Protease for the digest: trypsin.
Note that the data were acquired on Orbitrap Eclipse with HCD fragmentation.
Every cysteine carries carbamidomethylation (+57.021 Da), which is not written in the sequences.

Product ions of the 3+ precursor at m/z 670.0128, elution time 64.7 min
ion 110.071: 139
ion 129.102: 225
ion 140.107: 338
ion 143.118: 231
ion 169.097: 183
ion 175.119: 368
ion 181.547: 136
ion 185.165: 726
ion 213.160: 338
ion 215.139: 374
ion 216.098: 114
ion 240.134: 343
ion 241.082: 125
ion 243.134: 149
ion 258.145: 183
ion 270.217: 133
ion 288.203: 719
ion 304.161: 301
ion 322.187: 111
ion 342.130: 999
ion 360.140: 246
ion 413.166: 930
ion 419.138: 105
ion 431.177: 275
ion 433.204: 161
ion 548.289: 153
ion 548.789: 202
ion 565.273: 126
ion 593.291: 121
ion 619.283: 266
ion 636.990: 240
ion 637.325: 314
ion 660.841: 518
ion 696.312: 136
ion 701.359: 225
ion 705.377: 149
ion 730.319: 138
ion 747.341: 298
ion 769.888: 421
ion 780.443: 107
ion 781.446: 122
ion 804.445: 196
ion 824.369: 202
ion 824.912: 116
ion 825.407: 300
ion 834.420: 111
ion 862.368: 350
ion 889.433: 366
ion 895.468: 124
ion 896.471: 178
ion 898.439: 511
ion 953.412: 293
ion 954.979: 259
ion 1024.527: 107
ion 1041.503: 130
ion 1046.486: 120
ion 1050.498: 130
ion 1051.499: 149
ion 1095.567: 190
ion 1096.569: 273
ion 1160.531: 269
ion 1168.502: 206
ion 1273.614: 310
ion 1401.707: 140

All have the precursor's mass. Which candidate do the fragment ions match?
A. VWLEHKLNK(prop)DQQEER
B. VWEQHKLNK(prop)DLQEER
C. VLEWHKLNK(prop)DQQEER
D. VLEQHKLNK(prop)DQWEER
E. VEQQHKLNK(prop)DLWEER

The answer is D, VLEQHKLNK(prop)DQWEER. Matched ions (b and y): 4 for A, 4 for B, 6 for C, 15 for D and 5 for E.

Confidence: highly likely
Interpreted peaks: y1 (175.119) | y2 (304.161) | y3 (433.204) | y4 (619.283) | y5 (747.341) | y6 (862.368) | y7 (1046.486) | y8 (1160.531) | y9 (1273.614) | y10 (1401.707) | y10(2+) (701.359) | y11(2+) (769.888) | y13(2+) (898.439) | y14(2+) (954.979) | y14(3+) (636.990) | b2 (213.160) | y5-17 (730.319) | y12-18(2+) (824.912) | y12-17(2+) (825.407) | y13-18(2+) (889.433) | a2 (185.165) | Imm-H (110.071) | y14(3+) M+1 (637.325)